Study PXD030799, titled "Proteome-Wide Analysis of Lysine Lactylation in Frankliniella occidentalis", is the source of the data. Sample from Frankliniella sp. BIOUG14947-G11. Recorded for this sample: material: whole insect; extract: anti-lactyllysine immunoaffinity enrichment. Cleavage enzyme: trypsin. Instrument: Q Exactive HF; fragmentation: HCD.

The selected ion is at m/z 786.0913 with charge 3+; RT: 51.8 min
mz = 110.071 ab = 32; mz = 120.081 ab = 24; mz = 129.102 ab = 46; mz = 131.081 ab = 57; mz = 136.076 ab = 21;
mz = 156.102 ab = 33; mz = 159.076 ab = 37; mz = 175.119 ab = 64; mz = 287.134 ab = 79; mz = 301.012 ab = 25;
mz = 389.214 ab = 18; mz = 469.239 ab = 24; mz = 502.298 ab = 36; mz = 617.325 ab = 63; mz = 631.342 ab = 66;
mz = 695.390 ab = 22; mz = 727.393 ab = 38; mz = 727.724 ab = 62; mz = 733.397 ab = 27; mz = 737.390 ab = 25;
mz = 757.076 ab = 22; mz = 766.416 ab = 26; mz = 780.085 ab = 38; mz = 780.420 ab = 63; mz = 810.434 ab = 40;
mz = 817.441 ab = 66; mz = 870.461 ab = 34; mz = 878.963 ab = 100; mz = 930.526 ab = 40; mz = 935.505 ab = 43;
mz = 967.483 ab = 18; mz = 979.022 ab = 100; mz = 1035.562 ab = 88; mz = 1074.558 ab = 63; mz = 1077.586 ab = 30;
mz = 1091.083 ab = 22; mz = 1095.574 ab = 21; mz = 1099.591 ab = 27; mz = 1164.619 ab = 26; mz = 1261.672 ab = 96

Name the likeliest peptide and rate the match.
SAQLSLHTEKPSFLK(lac)DLVDR (0.90)

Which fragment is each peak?
mz,ion
979.022,y16(2+)
878.963,y14(2+)
1261.672,y10
1035.562,y17(2+)
287.134,b3
631.342,y10(2+)
817.441,y6
175.119,y1
617.325,y5
780.420,p-18(3+)+i
131.081,a2
935.505,y15(2+)
930.526,y7
810.434,y13(2+)
780.085,p-18(3+)
159.076,b2
502.298,y4
870.461,b15(2+)
110.071,imm(H)
1077.586,y8
733.397,y18(3+)
1099.591,y18(2+)
1164.619,y9
737.390,b7
469.239,b5-18
120.081,imm(F)
757.076,y19(3+)
1091.083,y18-17(2+)
695.390,y11(2+)
1095.574,b10
389.214,y3
967.483,b9